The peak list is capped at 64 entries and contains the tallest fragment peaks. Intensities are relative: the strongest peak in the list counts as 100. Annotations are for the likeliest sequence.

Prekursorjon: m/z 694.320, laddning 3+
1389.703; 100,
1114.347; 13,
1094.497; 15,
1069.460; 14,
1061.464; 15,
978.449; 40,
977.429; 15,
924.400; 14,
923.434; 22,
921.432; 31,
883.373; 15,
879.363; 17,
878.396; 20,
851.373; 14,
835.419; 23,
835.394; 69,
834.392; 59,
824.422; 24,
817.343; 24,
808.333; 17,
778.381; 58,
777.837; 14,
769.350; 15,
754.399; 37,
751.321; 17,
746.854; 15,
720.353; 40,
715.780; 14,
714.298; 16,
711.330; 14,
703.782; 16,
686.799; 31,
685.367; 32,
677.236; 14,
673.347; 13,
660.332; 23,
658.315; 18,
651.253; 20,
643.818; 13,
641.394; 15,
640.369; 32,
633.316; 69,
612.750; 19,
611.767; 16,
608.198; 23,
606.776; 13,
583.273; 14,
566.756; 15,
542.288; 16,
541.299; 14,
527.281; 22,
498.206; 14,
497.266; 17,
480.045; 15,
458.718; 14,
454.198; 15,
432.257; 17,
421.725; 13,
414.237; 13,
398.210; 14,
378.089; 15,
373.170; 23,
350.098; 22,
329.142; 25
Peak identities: 633.316 (y6); 720.353 (y7); 834.392 (y9); 921.432 (y10); 978.449 (y11); 777.837 (y17^2+); 527.281 (b5); 640.369 (b6); 754.399 (b8); 883.373 (y19-18^2+); 824.422 (b9-17); 329.142 (int. VND)
Call: VVVNDLGGSM[Oxidation]DGSGGSSEAAQK, probability 90%
Modifications: oxidation on M10 | Elemental formula: C82H137N25O36S | Matched intensity: 28% | Bond coverage: 8 of 21 | Protein's organism: Caulobacter vibrioides | Order not shown by the fragments: V1-D5, S9-D11, S17-K22

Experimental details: This one is from Caulobacter vibrioides NA1000. Sample details: strain: NA1000; medium: PYE. For digestion, trypsin was used. The mass spectrometer was timsTOF Pro.